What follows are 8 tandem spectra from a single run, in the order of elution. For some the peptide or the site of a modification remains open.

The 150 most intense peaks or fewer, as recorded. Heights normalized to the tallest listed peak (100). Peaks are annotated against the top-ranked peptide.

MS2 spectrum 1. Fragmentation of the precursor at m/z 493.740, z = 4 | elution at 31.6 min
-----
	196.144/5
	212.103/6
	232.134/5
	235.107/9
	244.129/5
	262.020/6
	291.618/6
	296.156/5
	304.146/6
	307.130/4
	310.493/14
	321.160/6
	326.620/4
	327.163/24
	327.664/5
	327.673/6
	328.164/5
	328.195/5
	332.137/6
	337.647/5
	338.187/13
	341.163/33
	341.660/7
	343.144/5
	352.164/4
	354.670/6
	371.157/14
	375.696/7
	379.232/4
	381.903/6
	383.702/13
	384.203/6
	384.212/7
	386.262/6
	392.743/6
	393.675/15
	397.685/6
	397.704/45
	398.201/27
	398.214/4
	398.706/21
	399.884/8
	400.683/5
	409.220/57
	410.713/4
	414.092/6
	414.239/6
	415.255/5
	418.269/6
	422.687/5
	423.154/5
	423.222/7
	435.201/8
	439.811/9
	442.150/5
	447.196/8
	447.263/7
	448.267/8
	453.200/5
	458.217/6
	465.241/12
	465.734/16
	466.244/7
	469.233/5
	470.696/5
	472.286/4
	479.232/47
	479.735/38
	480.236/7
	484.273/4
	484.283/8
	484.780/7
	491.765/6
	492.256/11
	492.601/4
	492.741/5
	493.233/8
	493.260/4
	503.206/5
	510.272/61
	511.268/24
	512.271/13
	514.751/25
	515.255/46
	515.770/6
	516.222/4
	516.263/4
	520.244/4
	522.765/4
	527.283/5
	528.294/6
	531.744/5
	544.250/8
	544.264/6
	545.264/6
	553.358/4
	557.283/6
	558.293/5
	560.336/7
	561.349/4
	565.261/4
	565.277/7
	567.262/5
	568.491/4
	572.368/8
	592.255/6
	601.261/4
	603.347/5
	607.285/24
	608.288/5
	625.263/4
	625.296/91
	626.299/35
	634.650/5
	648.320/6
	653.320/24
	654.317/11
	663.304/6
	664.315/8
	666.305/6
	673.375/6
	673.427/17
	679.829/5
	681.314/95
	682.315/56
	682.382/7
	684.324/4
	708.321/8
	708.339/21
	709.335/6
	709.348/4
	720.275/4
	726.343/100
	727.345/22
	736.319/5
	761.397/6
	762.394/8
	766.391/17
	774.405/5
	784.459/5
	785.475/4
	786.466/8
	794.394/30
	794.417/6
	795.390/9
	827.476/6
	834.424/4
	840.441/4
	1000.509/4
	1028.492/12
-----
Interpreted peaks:
- 726.34: y6
- 625.30: y5
- 510.27: y4
- 409.22: y3
- 626.30: y5 M+1
- 607.29: y5-H2O
- 511.27: int PHIY
- 727.35: y6 M+1
- 708.34: y6-H2O
- 393.68: b6 2+
- 512.27: int PHIY M+1
- 338.19: y2
- 492.26: y4-H2O
- 321.16: y2-NH3
- 354.67: y6-H2O 2+
- 304.15: y5-H2O 2+
- 608.29: y5-H2O M+1
- 567.26: b9 2+
- 531.74: b8 2+
- 709.35: y6-H2O M+1
Sequences that fit: {"[+57.0215]-HEMPPHIYAITDTAYR": 0.40, "HEMPPH[+57.0215]IYAITDTAYR": 0.25}
The fragments leave the site open.

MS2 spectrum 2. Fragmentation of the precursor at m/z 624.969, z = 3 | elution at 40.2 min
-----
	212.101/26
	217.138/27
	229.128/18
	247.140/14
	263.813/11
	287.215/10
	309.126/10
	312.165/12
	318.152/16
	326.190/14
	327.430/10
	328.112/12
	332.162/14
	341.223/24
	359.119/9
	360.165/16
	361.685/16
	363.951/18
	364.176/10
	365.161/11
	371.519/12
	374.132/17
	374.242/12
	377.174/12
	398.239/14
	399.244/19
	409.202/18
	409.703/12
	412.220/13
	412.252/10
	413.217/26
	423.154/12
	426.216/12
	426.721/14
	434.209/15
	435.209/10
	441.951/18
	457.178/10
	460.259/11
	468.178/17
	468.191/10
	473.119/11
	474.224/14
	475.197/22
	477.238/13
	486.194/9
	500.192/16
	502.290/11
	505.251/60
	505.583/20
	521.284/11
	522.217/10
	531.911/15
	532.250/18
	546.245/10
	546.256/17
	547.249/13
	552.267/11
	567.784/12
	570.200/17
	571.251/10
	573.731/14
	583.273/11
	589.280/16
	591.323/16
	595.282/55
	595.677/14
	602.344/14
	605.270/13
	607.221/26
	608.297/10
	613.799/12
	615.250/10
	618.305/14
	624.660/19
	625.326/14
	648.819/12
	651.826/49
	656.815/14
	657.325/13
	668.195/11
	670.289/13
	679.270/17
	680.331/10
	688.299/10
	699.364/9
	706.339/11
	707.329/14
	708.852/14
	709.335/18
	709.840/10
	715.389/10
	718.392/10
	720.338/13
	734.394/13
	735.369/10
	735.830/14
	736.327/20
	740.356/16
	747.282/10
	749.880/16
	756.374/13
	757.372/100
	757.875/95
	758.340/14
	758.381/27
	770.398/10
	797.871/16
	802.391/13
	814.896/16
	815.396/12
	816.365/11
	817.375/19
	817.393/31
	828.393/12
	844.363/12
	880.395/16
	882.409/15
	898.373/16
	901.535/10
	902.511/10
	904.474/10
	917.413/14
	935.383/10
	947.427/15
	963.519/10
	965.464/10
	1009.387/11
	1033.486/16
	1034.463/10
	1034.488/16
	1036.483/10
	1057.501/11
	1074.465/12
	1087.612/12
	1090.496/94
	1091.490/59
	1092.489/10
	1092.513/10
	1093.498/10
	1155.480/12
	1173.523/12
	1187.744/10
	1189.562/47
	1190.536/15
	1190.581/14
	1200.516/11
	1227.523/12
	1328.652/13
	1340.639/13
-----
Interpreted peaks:
- 757.37: y13 2+
- 757.88: y13 2+ M+1
- 1090.50: y9
- 505.25: y13 3+
- 1091.49: y9 M+1
- 595.28: y10 2+
- 651.83: y11 2+
- 1189.56: y10
- 817.39: y6
- 758.38: y13 2+ M+2
- 217.14: a2
- 505.58: y13 3+ M+1
- 229.13: y2-NH3
- 409.20: y6 2+
- 880.40: y15 2+
- 1034.49: y8 M+1
- 814.90: y14 2+
- 1033.49: y8
- 360.17: b3
- 332.16: a3
- 708.85: y12 2+
- 707.33: b12 2+
- 409.70: y6 2+ M+1
- 312.17: y5 2+
- 815.40: y14 2+ M+1
- 460.26: y4
- 1092.49: y9 M+2
- 1093.50: y9 M+3
- 571.25: b5
Sequences that fit: {"IMDPNIVGSEH[+57.0215]YDVAR": 0.85}
Formula: C80H125N23O27S

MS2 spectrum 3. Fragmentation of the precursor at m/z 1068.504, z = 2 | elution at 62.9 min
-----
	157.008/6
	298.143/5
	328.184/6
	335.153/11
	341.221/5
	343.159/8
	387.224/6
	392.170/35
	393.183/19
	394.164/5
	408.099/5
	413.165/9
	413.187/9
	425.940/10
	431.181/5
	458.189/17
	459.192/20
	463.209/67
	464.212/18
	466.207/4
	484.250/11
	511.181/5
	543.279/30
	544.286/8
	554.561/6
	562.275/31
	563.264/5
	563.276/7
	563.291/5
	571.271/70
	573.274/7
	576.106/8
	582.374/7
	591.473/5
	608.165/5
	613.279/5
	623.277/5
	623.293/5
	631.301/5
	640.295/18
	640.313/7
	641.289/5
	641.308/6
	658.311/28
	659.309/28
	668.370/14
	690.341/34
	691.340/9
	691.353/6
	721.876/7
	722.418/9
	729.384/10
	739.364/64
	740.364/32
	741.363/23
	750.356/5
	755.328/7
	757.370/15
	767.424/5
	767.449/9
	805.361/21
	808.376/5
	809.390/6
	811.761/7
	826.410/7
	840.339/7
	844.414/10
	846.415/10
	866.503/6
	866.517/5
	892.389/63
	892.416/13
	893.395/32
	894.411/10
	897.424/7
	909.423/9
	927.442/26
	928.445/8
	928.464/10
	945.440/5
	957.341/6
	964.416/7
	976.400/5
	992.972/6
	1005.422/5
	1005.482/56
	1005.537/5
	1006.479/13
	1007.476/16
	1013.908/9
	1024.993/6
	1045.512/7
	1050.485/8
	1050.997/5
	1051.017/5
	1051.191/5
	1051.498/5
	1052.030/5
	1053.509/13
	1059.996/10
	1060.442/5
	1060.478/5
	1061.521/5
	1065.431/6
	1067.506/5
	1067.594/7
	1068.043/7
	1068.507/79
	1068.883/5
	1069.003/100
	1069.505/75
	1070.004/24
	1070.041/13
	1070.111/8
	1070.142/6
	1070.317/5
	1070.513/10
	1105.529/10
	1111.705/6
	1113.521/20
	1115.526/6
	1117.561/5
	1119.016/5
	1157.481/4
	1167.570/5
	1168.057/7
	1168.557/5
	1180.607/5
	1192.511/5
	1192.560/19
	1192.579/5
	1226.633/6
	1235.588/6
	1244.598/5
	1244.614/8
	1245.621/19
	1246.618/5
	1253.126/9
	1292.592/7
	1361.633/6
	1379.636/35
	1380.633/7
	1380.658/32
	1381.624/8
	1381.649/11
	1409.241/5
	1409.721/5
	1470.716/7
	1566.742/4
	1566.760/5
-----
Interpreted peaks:
- 1069.00: parent 2+ M+1
- 1068.51: parent 2+
- 1069.51: parent 2+ M+2
- 571.27: b5
- 463.21: y4
- 739.36: b7-H2O
- 892.39: y9
- 1005.48: y10
- 1379.64: y13
- 392.17: y3
- 690.34: y7
- 893.40: y9 M+1
- 740.36: b7-H2O M+1
- 562.28: y5
- 543.28: a5
- 658.31: b6
- 927.44: b9-H2O
- 1070.00: parent 2+ M+3
- 741.36: b7-H2O M+2
- 805.36: y8
- 1113.52: b10-H2O
- 640.30: b6-H2O
- 464.21: y4 M+1
- 458.19: b4
- 1007.48: y10 M+2
- 757.37: b7
- 1006.48: y10 M+1
- 335.15: y2
- 844.41: b8
- 1060.00: parent-NH3 2+
- 691.34: y7 M+1
- 1244.61: b11
- 928.45: b9-H2O M+1
- 544.29: a5 M+1
- 343.16: b3
- 1380.63: y13 M+1
- 563.28: y5 M+1
- 897.42: y17 2+
- 826.41: b8-H2O
- 1292.59: y12
- 387.22: int LSVS
- 1361.63: y13-H2O
- 945.44: b9
Sequences that fit: {"[+57.0215]-IGDDLSVSTWLSDGAVAGC[+57.0215]R": 0.75}

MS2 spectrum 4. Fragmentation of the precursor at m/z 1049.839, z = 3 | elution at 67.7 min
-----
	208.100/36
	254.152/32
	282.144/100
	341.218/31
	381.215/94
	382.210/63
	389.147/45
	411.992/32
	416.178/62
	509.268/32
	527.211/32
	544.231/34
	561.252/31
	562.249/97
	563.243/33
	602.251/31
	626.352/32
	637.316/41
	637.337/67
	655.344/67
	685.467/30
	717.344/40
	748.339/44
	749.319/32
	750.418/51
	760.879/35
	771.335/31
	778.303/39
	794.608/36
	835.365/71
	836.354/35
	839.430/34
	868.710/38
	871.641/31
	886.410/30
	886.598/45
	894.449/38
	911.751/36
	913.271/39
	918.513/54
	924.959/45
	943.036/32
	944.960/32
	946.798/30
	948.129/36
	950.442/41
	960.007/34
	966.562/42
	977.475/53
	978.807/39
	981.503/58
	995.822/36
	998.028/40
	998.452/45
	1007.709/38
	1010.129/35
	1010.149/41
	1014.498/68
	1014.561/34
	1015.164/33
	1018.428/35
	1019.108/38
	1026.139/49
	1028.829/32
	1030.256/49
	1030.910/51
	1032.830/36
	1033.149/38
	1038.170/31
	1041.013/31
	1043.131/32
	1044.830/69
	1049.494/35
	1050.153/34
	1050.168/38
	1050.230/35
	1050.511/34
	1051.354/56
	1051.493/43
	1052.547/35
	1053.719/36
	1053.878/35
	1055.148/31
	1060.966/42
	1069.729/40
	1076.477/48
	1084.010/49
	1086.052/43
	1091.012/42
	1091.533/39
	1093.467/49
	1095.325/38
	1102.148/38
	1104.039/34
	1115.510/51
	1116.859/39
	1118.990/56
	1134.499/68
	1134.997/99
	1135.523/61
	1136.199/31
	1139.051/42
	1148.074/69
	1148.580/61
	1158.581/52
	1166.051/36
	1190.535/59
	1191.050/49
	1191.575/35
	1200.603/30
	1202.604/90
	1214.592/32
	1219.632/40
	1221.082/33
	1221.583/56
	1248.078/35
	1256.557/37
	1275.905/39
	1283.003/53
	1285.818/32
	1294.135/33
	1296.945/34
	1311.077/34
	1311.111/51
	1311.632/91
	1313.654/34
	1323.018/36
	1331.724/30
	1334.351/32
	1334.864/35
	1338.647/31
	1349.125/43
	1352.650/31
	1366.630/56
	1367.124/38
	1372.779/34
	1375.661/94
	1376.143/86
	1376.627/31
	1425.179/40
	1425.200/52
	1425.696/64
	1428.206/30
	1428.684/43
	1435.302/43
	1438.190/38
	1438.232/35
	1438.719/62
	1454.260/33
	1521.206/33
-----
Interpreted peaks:
- 282.14: b2-H2O
- 562.25: y5
- 381.22: b3-H2O
- 835.37: y7
- 1148.07: b19-H2O 2+
- 655.34: b5
- 637.34: b5-H2O
- 416.18: int GTQE
- 1148.58: b19-H2O 2+ M+1
- 1190.54: y20 2+
- 1366.63: y23-NH3 2+
- 1311.11: y22 2+
- 750.42: b6-H2O
- 1076.48: y18 2+
- 748.34: y6
- 1091.53: b18-H2O 2+
- 1367.12: y23-NH3 2+ M+1
- 1191.58: b20-H2O 2+
- 544.23: y5-H2O
- 1313.65: b22-NH3 2+
- 509.27: b4-H2O
- 341.22: int IVQ
- 1428.21: b24-NH3 2+
- 1200.60: b20 2+
Sequences that fit: {"[+57.0215]-EIVQQLIDEYHAATRPDYISWGTQEQ": 0.25, "E[+57.0215]IVQQLIDEYHAATRPDYISWGTQEQ": 0.10}
The fragments leave the site open.

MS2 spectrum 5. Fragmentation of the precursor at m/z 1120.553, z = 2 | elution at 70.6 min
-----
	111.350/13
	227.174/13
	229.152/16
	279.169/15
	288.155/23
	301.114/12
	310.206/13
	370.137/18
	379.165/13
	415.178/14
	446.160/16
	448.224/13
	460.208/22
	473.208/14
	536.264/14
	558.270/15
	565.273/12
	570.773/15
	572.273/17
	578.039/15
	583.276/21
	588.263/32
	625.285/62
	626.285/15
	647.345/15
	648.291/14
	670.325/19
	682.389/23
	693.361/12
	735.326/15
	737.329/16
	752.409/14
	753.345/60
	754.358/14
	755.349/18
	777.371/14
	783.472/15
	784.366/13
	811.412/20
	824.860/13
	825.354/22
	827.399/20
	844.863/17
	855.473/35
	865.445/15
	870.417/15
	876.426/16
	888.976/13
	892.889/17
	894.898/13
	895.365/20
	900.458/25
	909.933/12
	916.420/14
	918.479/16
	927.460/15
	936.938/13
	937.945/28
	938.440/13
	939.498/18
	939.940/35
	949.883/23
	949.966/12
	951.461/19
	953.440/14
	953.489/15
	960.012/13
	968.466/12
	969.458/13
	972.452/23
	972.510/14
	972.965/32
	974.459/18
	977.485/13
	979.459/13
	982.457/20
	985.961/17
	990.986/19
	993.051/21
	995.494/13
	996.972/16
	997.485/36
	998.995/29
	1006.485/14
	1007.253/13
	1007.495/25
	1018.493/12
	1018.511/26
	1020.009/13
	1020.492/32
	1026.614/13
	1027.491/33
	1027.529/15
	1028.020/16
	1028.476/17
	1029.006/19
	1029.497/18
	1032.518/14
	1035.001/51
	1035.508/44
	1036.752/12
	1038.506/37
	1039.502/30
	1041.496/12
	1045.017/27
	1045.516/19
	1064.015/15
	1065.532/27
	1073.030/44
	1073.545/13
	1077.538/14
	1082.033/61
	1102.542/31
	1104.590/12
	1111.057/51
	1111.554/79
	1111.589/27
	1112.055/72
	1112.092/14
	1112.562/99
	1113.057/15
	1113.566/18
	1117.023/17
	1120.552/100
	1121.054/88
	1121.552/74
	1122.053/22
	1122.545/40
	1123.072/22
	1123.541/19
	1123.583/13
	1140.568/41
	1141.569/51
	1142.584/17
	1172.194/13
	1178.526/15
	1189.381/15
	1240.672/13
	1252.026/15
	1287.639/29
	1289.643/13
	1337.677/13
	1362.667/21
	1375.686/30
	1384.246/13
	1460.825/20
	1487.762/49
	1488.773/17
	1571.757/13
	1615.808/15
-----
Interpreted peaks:
- 1120.55: parent 2+
- 1112.56: parent-H2O 2+ M+2
- 1121.05: parent 2+ M+1
- 1111.55: parent-H2O 2+
- 1121.55: parent 2+ M+2
- 1112.06: parent-H2O 2+ M+1
- 625.29: y6
- 753.35: y7
- 1141.57: b11 M+1
- 1487.76: b14
- 1140.57: b11
- 1038.51: y20-NH3 2+
- 1027.49: b10
- 972.97: b19-NH3 2+
- 1287.64: b12
- 937.95: b18 2+
- 972.45: b19-H2O 2+
- 288.16: int SSL
- 1122.05: parent 2+ M+3
- 811.41: b8
- 1029.01: b20-H2O 2+
- 1488.77: b14 M+1
- 1113.06: parent-H2O 2+ M+3
- 279.17: y2
- 735.33: y7-H2O
- 626.29: y6 M+1
- 1615.81: b15
- 953.44: y9
- 938.44: b18 2+ M+1
- 301.11: int QGD
Sequences that fit: {"FLADHGAVDTIFSLQGDSSLF": 0.85}
Formula: C102H150N24O33

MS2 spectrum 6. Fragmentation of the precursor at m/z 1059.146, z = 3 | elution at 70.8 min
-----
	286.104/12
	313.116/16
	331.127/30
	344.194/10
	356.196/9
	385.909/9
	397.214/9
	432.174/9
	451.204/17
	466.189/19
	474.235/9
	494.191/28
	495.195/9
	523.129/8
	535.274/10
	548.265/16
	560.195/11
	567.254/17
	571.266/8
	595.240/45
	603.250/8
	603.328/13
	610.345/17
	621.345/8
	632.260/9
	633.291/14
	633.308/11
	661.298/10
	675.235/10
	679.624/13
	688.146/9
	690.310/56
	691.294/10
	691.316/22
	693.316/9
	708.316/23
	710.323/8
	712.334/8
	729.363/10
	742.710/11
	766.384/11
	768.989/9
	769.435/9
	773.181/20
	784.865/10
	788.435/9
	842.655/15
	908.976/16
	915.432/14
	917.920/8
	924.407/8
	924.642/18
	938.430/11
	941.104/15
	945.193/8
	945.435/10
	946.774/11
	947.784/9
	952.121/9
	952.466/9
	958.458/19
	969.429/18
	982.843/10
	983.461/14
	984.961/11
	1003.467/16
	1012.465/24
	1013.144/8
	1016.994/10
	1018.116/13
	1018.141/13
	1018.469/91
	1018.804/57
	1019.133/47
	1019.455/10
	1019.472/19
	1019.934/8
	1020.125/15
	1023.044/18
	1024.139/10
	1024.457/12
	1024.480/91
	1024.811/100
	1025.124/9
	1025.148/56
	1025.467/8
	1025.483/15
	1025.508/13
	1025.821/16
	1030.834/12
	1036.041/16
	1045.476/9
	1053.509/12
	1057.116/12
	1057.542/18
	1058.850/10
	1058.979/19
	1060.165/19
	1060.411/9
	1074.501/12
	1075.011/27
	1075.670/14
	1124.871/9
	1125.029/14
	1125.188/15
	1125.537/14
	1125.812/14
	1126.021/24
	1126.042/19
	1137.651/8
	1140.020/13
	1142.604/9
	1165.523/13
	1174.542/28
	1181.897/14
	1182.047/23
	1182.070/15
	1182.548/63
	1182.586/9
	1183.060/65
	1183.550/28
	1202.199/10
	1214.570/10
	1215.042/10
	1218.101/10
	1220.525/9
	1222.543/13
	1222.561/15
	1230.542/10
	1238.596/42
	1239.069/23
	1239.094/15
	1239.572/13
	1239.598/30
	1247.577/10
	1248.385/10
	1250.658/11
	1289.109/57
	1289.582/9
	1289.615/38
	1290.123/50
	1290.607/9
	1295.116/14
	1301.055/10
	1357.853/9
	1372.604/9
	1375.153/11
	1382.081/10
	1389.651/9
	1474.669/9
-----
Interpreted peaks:
- 690.31: b6-H2O
- 595.24: b5
- 331.13: b3
- 494.19: b4
- 708.32: b6
- 691.32: b6-H2O M+1
- 969.43: y15 2+
- 313.12: b3-H2O
- 603.33: y5-H2O
- 691.29: b6-NH3
- 1016.99: y16-H2O 2+
- 1289.58: y10
- 495.20: b4 M+1
- 1220.53: b20 2+
- 924.41: y7
- 621.35: y5
Sequences that fit: {"DTNYTLNTDSLDWALYDHLM[+57.0215]DFLADR": 0.15, "DTNYTLNTDSLDWALYDH[+57.0215]LMDFLADR": 0.15}
The fragments leave the site open.

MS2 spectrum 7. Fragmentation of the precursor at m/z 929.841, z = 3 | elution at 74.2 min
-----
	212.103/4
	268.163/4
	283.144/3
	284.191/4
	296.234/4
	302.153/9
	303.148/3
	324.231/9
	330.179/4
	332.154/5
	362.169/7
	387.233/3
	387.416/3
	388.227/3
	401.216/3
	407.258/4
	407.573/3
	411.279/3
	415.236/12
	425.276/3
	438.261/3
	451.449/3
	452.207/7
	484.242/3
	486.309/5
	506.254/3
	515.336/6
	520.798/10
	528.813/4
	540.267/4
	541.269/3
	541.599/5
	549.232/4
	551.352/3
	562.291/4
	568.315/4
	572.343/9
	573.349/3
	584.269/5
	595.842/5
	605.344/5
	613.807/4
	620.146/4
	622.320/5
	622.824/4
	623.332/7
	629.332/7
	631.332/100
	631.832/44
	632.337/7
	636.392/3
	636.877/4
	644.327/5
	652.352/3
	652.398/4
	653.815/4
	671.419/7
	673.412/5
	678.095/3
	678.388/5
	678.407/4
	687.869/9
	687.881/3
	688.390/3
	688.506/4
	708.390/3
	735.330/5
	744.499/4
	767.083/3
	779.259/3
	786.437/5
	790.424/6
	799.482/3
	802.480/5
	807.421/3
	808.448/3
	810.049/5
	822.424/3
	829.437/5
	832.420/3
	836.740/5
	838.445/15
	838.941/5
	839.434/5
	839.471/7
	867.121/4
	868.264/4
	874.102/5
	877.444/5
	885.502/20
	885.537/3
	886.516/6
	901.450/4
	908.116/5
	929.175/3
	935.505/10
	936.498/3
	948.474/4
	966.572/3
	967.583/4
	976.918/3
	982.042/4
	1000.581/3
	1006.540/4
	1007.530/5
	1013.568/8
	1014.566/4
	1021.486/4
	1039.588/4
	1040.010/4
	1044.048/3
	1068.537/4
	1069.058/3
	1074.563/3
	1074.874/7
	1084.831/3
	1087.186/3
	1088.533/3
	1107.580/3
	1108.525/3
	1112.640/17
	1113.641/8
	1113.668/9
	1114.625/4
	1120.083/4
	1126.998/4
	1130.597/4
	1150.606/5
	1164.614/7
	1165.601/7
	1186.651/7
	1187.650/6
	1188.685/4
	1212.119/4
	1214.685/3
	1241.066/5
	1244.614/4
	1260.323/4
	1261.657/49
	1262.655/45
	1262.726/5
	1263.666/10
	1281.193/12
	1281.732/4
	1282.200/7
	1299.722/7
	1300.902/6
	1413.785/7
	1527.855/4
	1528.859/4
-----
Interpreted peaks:
- 631.33: y12 2+
- 1261.66: y12
- 1262.66: y12 M+1
- 631.83: y12 2+ M+1
- 1112.64: b10
- 838.45: y16 2+
- 415.24: int PGFL
- 1263.67: y12 M+2
- 935.51: y8
- 687.87: y13 2+
- 324.23: int IPL
- 572.34: int PLITF
- 302.15: int PGF
- 1013.57: b9
- 1113.64: b10 M+1
- 632.34: y12 2+ M+2
- 1164.61: y11
- 1413.79: b13
- 671.42: int PLITFV
- 515.34: y5
- 790.42: y7-NH3
- 584.27: int PGTAQE
- 678.39: y6
- 829.44: y16-H2O 2+
- 838.94: y16 2+ M+1
- 622.32: y12-H2O 2+
- 1014.57: b9 M+1
- 1006.54: y9
- 652.40: b6
- 622.82: y12-H2O 2+ M+1
- 1244.61: y12-NH3
- 799.48: b7
- 1107.58: y10
- 573.35: int PLITF M+1
- 551.35: b5
- 425.28: int PLIT
Sequences that fit: {"NIPLITFVDVPGFLPGTAQEYGGIIR": 0.90}
Formula: C131H203N31O36

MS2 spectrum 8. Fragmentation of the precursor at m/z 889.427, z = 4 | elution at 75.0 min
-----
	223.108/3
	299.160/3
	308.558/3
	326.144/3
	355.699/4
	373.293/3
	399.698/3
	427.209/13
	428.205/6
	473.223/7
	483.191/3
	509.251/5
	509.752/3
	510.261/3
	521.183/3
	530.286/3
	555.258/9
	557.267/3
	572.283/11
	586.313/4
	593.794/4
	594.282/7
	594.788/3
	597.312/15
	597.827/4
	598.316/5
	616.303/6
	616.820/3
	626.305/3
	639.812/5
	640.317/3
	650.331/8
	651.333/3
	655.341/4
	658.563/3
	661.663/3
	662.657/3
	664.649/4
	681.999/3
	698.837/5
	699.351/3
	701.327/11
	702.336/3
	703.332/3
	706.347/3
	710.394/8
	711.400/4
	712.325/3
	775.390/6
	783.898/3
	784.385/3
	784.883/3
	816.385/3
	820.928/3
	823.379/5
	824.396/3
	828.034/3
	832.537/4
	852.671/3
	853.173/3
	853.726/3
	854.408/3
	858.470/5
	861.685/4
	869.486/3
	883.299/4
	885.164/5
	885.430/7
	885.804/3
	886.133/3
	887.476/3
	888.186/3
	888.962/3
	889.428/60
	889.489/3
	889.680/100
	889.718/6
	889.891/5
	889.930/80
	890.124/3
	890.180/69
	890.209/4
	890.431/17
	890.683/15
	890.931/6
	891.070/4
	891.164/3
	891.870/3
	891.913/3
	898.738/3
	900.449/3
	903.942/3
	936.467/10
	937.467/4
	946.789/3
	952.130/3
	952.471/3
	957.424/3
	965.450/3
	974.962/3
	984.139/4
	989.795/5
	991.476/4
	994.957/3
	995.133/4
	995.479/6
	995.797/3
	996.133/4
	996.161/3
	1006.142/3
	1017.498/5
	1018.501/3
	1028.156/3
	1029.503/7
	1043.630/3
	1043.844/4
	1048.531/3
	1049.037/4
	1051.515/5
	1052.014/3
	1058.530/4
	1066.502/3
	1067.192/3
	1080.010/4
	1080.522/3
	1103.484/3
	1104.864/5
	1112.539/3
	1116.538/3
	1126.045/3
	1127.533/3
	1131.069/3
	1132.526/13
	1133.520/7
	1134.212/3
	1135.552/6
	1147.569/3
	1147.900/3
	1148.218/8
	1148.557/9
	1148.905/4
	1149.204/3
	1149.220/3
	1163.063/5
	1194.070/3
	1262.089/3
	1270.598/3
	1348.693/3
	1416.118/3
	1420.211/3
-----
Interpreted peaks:
- 889.68: parent 4+ M+1
- 889.93: parent 4+ M+2
- 890.18: parent 4+ M+3
- 889.43: parent 4+
- 597.31: y5
- 1132.53: y9
- 427.21: y3
- 572.28: b5
- 701.33: b6
- 555.26: b5-NH3
- 710.39: y6
- 473.22: b4
- 1133.52: y9 M+1
- 775.39: b13-NH3 2+
- 616.30: y10 2+
- 1051.52: y17 2+
- 509.25: y8 2+
- 885.16: parent-NH3 4+
- 1017.50: y8
- 598.32: y5 M+1
- 711.40: y6 M+1
- 991.48: b16 2+
- 995.13: y24 3+
- 355.70: y6 2+
- 994.96: y16 2+
- 1018.50: y8 M+1
- 1052.01: y17 2+ M+1
- 952.47: y23 3+ M+1
- 299.16: y5 2+
- 783.90: b13 2+
- 952.13: y23 3+
- 1028.16: y25 3+
- 1127.53: b28 3+
- 702.34: b6 M+1
- 1112.54: b10
- 509.75: y8 2+ M+1
- 1116.54: y18-NH3 2+
- 1270.60: y20-NH3 2+
- 326.14: int PNN
Sequences that fit: {"FPNNVEPVTNH[+57.0215]FITQWLNDVDC[+57.0215]FLGLHDR": 0.65}

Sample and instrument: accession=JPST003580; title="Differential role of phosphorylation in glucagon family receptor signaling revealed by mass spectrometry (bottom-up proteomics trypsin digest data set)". Taxon: Homo sapiens. Protein digestion was performed with trypsin.